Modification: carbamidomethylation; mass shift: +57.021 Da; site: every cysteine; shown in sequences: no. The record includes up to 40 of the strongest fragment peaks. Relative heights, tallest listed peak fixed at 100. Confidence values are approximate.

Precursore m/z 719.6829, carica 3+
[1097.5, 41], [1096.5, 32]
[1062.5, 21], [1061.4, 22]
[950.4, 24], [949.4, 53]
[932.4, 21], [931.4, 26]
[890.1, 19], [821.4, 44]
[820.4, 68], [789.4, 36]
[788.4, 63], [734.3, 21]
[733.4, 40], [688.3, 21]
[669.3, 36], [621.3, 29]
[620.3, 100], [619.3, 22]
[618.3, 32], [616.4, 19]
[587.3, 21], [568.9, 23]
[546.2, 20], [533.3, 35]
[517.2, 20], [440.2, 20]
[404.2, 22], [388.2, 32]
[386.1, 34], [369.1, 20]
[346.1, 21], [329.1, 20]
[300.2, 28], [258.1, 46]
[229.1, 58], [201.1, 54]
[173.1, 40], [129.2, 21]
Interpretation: VEAASQTINFFESLSEEQK [99%]
Modified residues: none
Precursor mass error: -0.2 ppm
Intensity explained: 59%
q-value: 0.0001
Source protein: Sulfotransferase (Tery_3131, Q10ZR3)
Taxon: Trichodesmium erythraeum
Measured neutral mass: 2156.027 Da
Marked peaks:
620.3 → y5
820.4 → y7
229.1 → b2
201.1 → a2
949.4 → y8
258.1 → y2-NH3
821.4 → y7 M+1
733.4 → y6
669.3 → b12 2+
533.3 → y4
1096.5 → y9
621.3 → y5 M+1
300.2 → b3
931.4 → y8-H2O
950.4 → y8 M+1
1061.4 → b10
404.2 → y3
734.3 → y6 M+1
129.2 → y1-H2O or y2-H2O 2+
440.2 → b5-H2O

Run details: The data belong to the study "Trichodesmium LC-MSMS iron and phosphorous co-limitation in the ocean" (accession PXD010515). The material is from Trichodesmium erythraeum IMS101. Conditions of this sample: strain: IMS101. Protease: trypsin. Mass spectrometer: Orbitrap Fusion. Low-resolution MS/MS; allow 0.5 m/z on fragment masses.